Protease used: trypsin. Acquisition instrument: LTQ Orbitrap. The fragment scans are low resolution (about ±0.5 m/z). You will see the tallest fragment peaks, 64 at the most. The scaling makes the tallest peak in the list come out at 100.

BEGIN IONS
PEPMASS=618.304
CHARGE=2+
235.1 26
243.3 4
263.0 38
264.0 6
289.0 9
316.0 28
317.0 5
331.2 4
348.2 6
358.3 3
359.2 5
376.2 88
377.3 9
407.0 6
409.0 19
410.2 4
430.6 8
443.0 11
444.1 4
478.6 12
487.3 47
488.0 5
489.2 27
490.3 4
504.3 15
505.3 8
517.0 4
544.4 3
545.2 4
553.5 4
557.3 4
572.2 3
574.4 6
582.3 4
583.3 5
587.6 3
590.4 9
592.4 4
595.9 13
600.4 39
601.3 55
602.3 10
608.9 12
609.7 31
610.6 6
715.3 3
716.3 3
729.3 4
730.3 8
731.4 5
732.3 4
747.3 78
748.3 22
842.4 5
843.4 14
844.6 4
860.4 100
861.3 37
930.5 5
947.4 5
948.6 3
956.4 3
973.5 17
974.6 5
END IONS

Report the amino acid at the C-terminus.
It is arginine (R).

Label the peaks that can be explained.
235.1 → a2
263.0 → b2
289.0 → y2
348.2 → a3
359.2 → y3-17
376.2 → y3 or b3
487.3 → y8^2
489.2 → b4
490.3 → b4 13C
504.3 → y4
715.3 → b6-17
729.3 → y6-18
730.3 → y6-17
732.3 → b6
747.3 → y6
748.3 → y6 13C
843.4 → y7-17 or b7-17
860.4 → y7
861.3 → y7 13C
947.4 → b8
948.6 → b8 13C
956.4 → y8-17
973.5 → y8
974.6 → y8 13C

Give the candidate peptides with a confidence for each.
DFILENQSNR
Assignment confidence: 99%

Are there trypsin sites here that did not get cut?
None.

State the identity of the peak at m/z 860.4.
What appears at m/z 860.4 is y7, namely the last 7 residues (LENQSNR), charge 1+.